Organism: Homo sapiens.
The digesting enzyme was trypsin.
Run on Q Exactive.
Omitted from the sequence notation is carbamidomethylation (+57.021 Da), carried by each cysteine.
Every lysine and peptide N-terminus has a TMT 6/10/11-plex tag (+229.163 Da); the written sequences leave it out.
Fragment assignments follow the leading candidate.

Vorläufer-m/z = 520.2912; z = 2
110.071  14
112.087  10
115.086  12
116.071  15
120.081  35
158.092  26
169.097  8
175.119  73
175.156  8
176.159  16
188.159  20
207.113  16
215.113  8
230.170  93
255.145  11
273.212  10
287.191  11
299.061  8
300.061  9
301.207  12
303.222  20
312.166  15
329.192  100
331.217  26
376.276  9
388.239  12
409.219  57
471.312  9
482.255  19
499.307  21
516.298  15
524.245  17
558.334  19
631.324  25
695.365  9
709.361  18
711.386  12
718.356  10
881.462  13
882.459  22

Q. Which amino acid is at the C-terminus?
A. Arginine, R.

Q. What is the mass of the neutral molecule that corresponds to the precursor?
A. The calculation (m/z − 1.00728) × 2 returns 1038.568 Da.

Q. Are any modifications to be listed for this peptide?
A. Nope.

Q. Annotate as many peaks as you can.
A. 175.119: y1 | 329.192: y3 | 709.361: y7 | 331.217: b1 | 499.307: b3 | 711.386: b5 | 158.092: y1-NH3 | 255.145: y2-NH3 | 312.166: y3-NH3 | 524.245: y5-NH3 | 303.222: a1 | 471.312: a3 | 169.097: PA internal | 112.087: immonium R-NH3 | 230.170: tag ion

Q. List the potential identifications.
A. TPAPDGPR [95%]

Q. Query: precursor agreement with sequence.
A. +1.7 ppm, based on a calculated m/z of 520.2903.

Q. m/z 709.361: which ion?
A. m/z 709.361, ion y7, the last 7 residues (PAPDGPR), charge 1+.

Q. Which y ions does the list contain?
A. y1, y3 and y7.

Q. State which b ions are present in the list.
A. b1, b3 and b5.